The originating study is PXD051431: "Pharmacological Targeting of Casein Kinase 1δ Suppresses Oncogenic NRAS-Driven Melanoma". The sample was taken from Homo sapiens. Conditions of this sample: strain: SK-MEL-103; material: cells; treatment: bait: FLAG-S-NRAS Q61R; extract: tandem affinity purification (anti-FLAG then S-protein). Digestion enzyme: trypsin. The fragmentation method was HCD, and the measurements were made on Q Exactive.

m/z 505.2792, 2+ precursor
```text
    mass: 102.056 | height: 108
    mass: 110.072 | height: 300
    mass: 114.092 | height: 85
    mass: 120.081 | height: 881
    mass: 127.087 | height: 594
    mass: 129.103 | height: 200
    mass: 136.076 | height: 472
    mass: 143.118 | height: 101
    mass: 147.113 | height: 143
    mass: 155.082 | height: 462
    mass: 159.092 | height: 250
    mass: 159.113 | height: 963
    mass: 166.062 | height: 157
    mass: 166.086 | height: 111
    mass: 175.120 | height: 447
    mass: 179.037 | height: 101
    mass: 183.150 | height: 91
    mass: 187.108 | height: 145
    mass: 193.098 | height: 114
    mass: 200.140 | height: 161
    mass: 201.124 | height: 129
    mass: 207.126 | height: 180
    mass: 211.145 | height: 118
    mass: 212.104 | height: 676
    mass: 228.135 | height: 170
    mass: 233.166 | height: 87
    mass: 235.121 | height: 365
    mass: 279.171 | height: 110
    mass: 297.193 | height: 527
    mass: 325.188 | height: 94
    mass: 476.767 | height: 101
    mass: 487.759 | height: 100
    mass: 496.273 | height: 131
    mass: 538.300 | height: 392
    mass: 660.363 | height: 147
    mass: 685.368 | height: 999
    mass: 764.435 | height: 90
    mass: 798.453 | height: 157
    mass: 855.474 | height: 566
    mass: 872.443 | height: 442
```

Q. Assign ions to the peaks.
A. 175.120 = y1+ +R | 538.300 = y4+ +SYI | 685.368 = y5+ +F | 798.453 = y6+ +L | 855.474 = y7+ +G | 476.767 = y8++ +P | 155.082 = b2+ +GP | 212.104 = b3+ +G | 325.188 = b4+ +L | 127.087 = a2+ | 297.193 = a4+ | 496.273 = p-H2O++ | 120.081 = imm F | 136.076 = imm Y

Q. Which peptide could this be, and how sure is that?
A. GPGLFSYIR (prob. 99%)

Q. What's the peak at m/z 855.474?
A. m/z 855.474 is due to y7+, that is, the last 7 residues (GLFSYIR), charge 1+.

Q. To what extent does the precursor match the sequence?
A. Error in ppm: +4.5 (calculated m/z 505.2769).

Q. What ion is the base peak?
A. You are looking at y5+ at m/z 685.368, which corresponds to the last 5 residues (FSYIR), charge 1+.